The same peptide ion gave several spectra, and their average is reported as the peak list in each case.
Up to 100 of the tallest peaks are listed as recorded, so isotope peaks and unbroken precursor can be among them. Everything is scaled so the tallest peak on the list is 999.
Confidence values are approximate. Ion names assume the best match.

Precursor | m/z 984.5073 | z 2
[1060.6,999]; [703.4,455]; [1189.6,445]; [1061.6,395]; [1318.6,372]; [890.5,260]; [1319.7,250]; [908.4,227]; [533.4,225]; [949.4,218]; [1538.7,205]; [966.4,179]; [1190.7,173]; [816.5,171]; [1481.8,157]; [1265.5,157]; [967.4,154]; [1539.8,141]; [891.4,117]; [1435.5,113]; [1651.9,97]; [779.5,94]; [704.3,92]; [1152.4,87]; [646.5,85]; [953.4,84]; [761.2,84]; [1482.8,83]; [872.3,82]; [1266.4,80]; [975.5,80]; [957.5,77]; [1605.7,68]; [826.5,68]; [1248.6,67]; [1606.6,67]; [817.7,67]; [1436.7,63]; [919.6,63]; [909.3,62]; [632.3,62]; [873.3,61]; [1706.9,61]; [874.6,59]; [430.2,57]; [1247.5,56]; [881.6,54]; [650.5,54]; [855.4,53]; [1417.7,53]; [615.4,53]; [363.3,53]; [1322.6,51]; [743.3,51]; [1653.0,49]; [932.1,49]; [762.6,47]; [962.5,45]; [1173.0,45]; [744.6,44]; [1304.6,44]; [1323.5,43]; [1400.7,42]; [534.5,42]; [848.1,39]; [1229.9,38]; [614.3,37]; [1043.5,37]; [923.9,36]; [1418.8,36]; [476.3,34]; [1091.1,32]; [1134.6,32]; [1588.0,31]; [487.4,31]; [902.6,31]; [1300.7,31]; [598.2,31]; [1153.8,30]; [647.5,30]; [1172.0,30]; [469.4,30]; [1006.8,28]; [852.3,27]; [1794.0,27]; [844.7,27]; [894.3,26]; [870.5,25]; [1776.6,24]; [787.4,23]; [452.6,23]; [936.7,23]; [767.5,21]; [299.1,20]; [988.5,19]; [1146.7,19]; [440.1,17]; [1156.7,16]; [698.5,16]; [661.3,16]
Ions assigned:
- y3, 363.3
- y4, 476.3
- y5, 533.4
- y6, 646.5
- y7, 703.4
- y8, 816.5
- y10, 1060.6
- y11, 1189.6
- y12, 1318.6
- y13, 1481.8
- y14, 1538.7
- y15, 1651.9
- y15^2, 826.5
- b4, 430.2
- b5, 487.4
- b6, 650.5
- b7, 779.5
- b8, 908.4
- b10, 1152.4
- b11, 1265.5
- b12, 1322.6
- b13, 1435.5
- b15, 1605.7
- b16, 1706.9
- b17, 1794.0
- y10-17, 1043.5
- y12-18, 1300.7
- b3-18, 299.1
- b5-18, 469.4
- b6-18, 632.3
- b9-17, 988.5
- b10-18, 1134.6
- b11-18, 1247.5
- b11-17, 1248.6
- b12-18, 1304.6
- b13-18, 1417.7
- b7-18 or y14-18^2, 761.2
- b8-18 or y16^2, 890.5
- p-18^2, 975.5
- y5 iso1, 534.5
- y6 iso1, 647.5
- y7 iso1, 704.3
- b8 iso1, 909.3
- y10 iso1, 1061.6
- y11 iso1, 1190.7
- b11 iso1, 1266.4
- y12 iso1, 1319.7
- b12 iso1, 1323.5
- b13 iso1, 1436.7
- y13 iso1, 1482.8
- y14 iso1, 1539.8
- b15 iso1, 1606.6
- y15 iso1, 1653.0
Ranked matches:
* TSQLGYEEPFLGLGLTSR | 99%
Formula: C88H138N22O29
Theoretical neutral mass: 1967.0000 Da
Explained intensity: 74%
Species: Schizosaccharomyces pombe
Residues whose order the peaks leave open: T1-Q3, P9-F10

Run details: In terms of species, the sample is from Schizosaccharomyces pombe. Ions fragmented via CID. Low-resolution MS/MS; allow 0.5 m/z on fragment masses.